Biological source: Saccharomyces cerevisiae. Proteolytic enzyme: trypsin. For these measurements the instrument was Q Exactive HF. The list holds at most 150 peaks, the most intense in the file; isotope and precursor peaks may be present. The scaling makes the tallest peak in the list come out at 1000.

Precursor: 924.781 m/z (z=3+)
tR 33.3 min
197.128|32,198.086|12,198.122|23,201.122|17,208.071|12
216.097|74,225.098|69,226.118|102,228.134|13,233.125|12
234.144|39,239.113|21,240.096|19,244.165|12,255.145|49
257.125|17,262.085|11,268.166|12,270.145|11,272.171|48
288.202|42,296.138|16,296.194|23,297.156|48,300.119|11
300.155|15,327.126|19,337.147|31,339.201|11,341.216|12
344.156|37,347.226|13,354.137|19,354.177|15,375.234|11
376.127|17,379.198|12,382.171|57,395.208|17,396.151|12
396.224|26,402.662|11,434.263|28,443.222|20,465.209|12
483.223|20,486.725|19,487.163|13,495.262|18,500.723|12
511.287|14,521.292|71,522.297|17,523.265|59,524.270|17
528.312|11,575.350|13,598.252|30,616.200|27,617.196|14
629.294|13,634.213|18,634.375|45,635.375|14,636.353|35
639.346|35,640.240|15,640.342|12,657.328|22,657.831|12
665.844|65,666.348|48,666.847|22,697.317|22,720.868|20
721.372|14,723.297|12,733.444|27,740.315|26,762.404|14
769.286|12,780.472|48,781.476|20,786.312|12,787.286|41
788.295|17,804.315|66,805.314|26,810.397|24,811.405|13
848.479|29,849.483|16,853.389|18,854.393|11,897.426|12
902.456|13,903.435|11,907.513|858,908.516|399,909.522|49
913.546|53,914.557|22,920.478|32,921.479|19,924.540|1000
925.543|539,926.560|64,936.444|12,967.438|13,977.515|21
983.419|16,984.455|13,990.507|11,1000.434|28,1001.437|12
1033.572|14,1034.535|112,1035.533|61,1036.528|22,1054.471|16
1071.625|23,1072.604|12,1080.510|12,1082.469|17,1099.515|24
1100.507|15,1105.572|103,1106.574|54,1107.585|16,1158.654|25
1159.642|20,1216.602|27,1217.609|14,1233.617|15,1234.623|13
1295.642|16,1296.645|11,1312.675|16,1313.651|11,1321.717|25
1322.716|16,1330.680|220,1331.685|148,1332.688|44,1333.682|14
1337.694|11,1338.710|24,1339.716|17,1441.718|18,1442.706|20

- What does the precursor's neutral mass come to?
  2771.321 Da, found by subtracting 1.00728 from the m/z and multiplying the difference by 3.

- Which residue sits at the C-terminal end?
  K = lysine.

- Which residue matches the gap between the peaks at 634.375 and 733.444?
  Here the gap is 99.069, a match for valine (V) with its residue mass of 99.068.

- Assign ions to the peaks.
  m/z 234.14: y2+
m/z 347.23: y3+
m/z 434.26: y4+
m/z 521.29: y5+
m/z 634.38: y6+
m/z 733.44: y7+
m/z 848.48: y8+
m/z 977.52: y9+
m/z 1034.54: y10+
m/z 1105.57: y11+
m/z 1233.62: y12+
m/z 1330.68: y13+
m/z 665.84: y13++
m/z 300.16: b3+
m/z 804.32: b7+
m/z 1000.43: b9+
m/z 1099.52: b10+
m/z 1216.60: y12-NH3+
m/z 1312.68: y13-H2O+
m/z 1313.65: y13-NH3+
m/z 657.33: y13-NH3++
m/z 1441.72: y14-NH3+
m/z 720.87: y14-H2O++
m/z 740.32: b7-CH4SO+
m/z 786.31: b7-H2O+
m/z 787.29: b7-NH3+
m/z 936.44: b9-CH4SO+
m/z 983.42: b9-NH3+
m/z 1082.47: b10-NH3+
m/z 257.13: int(QAG)
m/z 296.19: int(PVV)
m/z 297.16: int(PQA)
m/z 344.16: int(SQQ)
m/z 354.18: int(QQP)
m/z 376.13: int(NNM(ox))
m/z 443.22: int(VSQQ)
m/z 511.29: int(PVVSQ)
m/z 639.35: int(PVVSQQ)
m/z 522.30: y5+ isotope
m/z 635.38: y6+ isotope
m/z 657.83: y13-NH3++ isotope
m/z 666.35: y13++ isotope
m/z 666.85: y13++ 2nd isotope
m/z 721.37: y14-H2O++ isotope
m/z 788.30: b7-NH3+ isotope
m/z 805.31: b7+ isotope
m/z 849.48: y8+ isotope
m/z 1001.44: b9+ isotope
m/z 1035.53: y10+ isotope
m/z 1036.53: y10+ 2nd isotope
m/z 1106.57: y11+ isotope
m/z 1107.59: y11+ 2nd isotope
m/z 1217.61: y12-NH3+ isotope
m/z 1234.62: y12+ isotope
m/z 1331.69: y13+ isotope
m/z 1332.69: y13+ 2nd isotope
m/z 1333.68: y13+ 3rd isotope

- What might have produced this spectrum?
  AVEENNM(ox)PVVSQQPQAGEDVISSLSK
Conf.: 99%
Other possibilities: none close

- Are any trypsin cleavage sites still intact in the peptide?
  Zero.

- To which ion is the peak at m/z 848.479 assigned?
  Ion: y8+. m/z: 848.479. Corresponds to the last 8 residues (DVISSLSK), charge 1+.

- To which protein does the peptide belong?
  Galactose transporter (GAL2, P13181), residues 2 to 27.